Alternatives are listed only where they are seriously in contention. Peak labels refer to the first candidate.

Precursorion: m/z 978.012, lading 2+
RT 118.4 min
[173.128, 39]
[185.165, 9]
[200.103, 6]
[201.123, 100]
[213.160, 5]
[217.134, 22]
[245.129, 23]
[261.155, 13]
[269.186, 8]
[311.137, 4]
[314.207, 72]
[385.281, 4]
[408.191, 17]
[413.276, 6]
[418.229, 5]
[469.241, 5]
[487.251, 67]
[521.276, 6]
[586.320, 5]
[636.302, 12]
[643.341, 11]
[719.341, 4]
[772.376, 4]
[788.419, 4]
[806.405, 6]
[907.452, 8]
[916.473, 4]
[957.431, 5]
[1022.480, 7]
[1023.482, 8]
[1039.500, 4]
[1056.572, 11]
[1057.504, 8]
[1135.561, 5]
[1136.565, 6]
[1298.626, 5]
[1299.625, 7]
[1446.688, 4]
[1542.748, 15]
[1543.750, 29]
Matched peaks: y3 at 261.155 | y5 at 487.251 | y6 at 586.320 | y7 at 643.341 | y8 at 806.405 | y9 at 907.452 | y10 at 1022.480 | y11 at 1135.561 | y12 at 1298.626 | y14 at 1542.748 | b2 at 201.123 | b3 at 314.207 | b4 at 413.276 | y5-18 at 469.241 | a2 at 173.128 | a4 at 385.281 | int VI-28 at 185.165 | int VI at 213.160 | int PF-28 at 217.134 | int PF at 245.129 | int FY at 311.137 | int PFY at 408.191 | int PFYL at 521.276 | int PFYLD at 636.302 | y10 iso1 at 1023.482 | y11 iso1 at 1136.565 | y12 iso1 at 1299.625
Interpretation: TVIVPFYLDTYGVPEGGK
Assignment confidence: almost certain, 99%
Chemical formula: C93H139N19O27; Calculated mass: 1954.0088 Da; Matched intensity: 84%; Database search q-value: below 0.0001; From protein: Uncharacterized protein (SPO1221, Q5LU37); Protein's organism: Ruegeria pomeroyi; Observed mass: 1954.009 Da; Order taken from the database: T1-V2, P5-F6, P14-E15, G16-K18

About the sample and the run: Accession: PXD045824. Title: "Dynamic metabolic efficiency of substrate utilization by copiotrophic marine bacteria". The study covers Alteromonas macleodii and Ruegeria pomeroyi DSS-3. Sample details: strain: DSS-3; material: cells; medium: glucose + acetate. Proteins were subjected to digestion with trypsin. MS used: Orbitrap Fusion.